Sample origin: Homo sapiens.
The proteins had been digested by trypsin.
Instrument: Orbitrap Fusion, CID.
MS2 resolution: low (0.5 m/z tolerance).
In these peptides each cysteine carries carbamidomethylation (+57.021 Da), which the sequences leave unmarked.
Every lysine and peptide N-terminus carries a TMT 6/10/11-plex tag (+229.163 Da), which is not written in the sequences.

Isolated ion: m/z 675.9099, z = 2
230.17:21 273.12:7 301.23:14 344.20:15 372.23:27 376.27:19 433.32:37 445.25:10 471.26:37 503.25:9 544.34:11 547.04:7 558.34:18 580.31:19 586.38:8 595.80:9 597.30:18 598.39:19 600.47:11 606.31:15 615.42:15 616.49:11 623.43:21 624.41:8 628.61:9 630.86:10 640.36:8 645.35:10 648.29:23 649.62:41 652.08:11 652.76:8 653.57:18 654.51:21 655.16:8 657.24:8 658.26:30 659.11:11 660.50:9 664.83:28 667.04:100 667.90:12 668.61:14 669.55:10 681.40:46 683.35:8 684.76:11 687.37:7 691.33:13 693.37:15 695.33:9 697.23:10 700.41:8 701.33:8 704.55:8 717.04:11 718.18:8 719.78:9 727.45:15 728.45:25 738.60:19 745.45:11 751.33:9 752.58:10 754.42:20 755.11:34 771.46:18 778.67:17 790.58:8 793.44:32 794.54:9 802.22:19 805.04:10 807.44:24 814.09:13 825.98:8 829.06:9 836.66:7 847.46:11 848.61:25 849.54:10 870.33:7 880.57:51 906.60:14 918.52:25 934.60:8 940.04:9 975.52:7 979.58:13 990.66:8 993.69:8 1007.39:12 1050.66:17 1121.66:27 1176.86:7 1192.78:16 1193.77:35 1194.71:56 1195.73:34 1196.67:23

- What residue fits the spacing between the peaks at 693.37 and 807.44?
  The observed gap, 114.07, agrees with the residue mass of asparagine (N), 114.04.

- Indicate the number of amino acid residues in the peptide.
  8 residues long.

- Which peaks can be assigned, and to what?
  * 376.27 = y1 +K
* 433.32 = y2 +G
* 580.31 = y3 +F
* 693.37 = y4 +L
* 807.44 = y5 +N
* 906.60 = y6 +V
* 344.20 = b1 +N
* 445.25 = b2 +T
* 544.34 = b3 +V
* 658.26 = b4 +N
* 771.46 = b5 +L
* 918.52 = b6 +F
* 975.52 = b7 +G
* 790.58 = y5-NH3
* 640.36 = b4-H2O
* 754.42 = b5-NH3
* 667.04 = precursor-H2O(2+)
* 659.11 = b4 M+1

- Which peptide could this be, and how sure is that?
  NTVNLFGK
Estimated confidence: almost certain, 99%
Lower-ranked matches: -

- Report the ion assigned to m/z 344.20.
  m/z 344.20 corresponds to b1, i.e. the first residue (N), charge 1+.